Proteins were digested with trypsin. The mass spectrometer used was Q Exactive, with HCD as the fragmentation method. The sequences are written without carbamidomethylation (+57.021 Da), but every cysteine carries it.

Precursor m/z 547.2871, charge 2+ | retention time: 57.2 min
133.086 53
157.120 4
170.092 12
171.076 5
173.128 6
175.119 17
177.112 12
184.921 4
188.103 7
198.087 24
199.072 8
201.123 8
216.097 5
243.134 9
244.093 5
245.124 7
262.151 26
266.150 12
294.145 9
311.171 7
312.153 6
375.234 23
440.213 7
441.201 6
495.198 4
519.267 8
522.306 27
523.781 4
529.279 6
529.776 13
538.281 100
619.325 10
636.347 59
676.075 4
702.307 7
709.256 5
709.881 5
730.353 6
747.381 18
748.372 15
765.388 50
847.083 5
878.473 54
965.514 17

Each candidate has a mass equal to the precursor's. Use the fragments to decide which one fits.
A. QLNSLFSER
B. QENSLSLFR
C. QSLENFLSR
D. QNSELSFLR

C

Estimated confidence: 99%
Identified fragments: p-H2O++ = 538.281 | y5 = 636.347 | y7 = 878.473 | y6 = 765.388 | y4 = 522.306 | y2 = 262.151 | b2-H2O = 198.087 | y3 = 375.234 | y6-H2O = 747.381 | y8 = 965.514 | y1 = 175.119 | y6-NH3 = 748.372 | y5-NH3 = 619.325 | internal LE = 243.134 | internal SL = 201.123 | b2-NH3 = 199.072 | y2-NH3 = 245.124 | b3-H2O = 311.171 | b6-NH3 = 702.307 | a2 = 188.103 | b4-H2O = 440.213 | b4-NH3 = 441.201 | internal SL-CO = 173.128 | b3-NH3 = 312.153 | b2 = 216.097 | internal EN = 244.093